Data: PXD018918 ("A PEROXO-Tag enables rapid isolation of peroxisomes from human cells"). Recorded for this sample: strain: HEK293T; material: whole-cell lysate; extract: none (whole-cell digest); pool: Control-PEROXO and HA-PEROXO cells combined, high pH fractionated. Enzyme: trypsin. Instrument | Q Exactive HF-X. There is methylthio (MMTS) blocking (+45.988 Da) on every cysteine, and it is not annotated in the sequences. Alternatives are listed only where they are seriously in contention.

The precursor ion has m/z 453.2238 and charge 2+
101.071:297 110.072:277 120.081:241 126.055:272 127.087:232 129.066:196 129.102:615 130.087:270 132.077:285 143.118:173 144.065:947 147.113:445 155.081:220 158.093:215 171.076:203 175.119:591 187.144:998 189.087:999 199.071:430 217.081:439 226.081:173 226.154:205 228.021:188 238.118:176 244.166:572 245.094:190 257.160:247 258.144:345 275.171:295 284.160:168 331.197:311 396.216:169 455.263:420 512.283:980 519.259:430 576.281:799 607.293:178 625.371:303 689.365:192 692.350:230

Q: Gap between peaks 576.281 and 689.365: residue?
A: Spacing 113.084 -> leucine or isoleucine (L/I), residue mass 113.084.

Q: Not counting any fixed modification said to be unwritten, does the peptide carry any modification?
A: Yes, it has oxidation on M6.

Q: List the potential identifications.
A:
  DTLGPM[+15.9949]QK 0.99

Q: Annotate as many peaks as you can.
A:
- 147.113: y1
- 275.171: y2
- 519.259: y4
- 576.281: y5
- 689.365: y6
- 217.081: b2
- 129.102: y1-H2O
- 130.087: y1-NH3
- 257.160: y2-H2O
- 258.144: y2-NH3
- 455.263: y4-CH4SO
- 512.283: y5-CH4SO
- 625.371: y6-CH4SO
- 199.071: b2-H2O
- 189.087: a2
- 101.071: immonium Q